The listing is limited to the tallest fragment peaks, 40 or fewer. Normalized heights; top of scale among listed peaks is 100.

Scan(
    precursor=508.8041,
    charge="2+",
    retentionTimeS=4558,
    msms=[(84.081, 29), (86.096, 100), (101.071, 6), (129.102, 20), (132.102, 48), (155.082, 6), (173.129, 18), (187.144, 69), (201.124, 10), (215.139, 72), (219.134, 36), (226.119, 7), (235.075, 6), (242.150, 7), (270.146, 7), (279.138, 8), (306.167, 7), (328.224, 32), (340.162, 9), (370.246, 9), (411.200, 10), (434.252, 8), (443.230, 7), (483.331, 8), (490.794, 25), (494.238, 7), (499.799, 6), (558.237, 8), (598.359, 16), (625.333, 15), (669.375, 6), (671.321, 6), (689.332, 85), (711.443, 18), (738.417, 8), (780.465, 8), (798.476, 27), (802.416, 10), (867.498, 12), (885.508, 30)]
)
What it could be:
#1 KLQLDLSSI (secure, 99%)
Modified residues: none
Monoisotopic mass: 1015.5914 Da
Intensity explained: 47%
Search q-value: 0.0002
Protein: ATPase family AAA domain-containing protein 2 (ATAD2, Q6PL18)
Location: 664-672
Precursor neutral mass: 1015.594 Da
Order not shown by the fragments: K1-Q3
Peaks accounted for:
imm L/I: 86.10
y1: 132.10
y2: 219.13
b8: 885.51
imm K-NH3: 84.08
b7: 798.48
b6: 711.44
b5: 598.36
b8-H2O: 867.50
y2-H2O: 201.12
b3: 370.25
b7-H2O: 780.47
b4: 483.33
b8-H2O^2+: 434.25
y3: 306.17
int. LQ: 242.15
imm Q: 101.07
parent-H2O^2+: 499.80
Another precursor seems to contribute: TLLPGANAM[+15.9949]L (2+), giving b2 215.14, y2 279.14, b3 328.22, y7 689.33, b8 738.42, y8 802.42

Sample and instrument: The sample was prepared from Homo sapiens. Sample conditions: run type: fraction series; strain: SK-N-MC expressing HLA-A*02:01; material: cells; health: Ewing sarcoma; treatment: interferon gamma; dose: 100 IU/mL; time: 24 h; extract: HLA class I peptides (bb7.2 immunoprecipitation); fraction: 5. Was there a digestion step? No, the peptides were measured without protease treatment. MS instrument: Orbitrap Fusion | fragmentation: HCD.